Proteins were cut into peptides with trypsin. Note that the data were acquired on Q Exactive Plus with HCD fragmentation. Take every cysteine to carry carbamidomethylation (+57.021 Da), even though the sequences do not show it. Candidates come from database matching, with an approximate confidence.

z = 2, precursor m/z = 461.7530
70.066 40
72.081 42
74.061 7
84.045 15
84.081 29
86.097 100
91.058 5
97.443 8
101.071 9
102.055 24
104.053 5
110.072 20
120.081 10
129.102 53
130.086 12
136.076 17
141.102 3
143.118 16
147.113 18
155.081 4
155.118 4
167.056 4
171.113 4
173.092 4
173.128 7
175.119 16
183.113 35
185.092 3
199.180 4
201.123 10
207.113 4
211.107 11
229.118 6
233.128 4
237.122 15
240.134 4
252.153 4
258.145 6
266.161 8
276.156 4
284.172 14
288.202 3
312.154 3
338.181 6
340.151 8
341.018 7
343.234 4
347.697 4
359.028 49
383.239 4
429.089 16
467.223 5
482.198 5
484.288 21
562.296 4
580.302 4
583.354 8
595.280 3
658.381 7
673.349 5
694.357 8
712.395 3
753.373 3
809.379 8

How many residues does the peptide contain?
8 residues in total.

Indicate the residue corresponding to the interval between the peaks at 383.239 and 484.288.
Taking the difference yields 101.049, in agreement with threonine (T), residue mass 101.048.

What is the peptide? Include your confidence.
1. (pyro)-QVEVTVHK | 99%

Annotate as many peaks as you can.
y1-18 = 129.102 | Imm-V = 72.081 | a2 = 183.113 | Imm-K-17 = 84.081 | Imm-E = 102.055 | y4 = 484.288 | Imm-H = 110.072 | y1 = 147.113 | a1 = 84.045 | y2 = 284.172 | y1-17 = 130.086 | b2 = 211.107 | Imm-Q = 101.071 | y2-18 = 266.161 | b3 = 340.151 | y5 = 583.354 | Imm-T = 74.061 | internal TVH = 338.181 | y3 = 383.239 | y6-18^2+ = 347.697 | a3 = 312.154 | y6 = 712.395

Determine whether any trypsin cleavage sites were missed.
No site was missed.

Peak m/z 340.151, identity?
The ion b3 gives the peak at m/z 340.151; it corresponds to the first 3 residues (QVE), charge 1+.

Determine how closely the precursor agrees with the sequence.
Theoretical m/z = 461.7533, thus error = -0.6 ppm.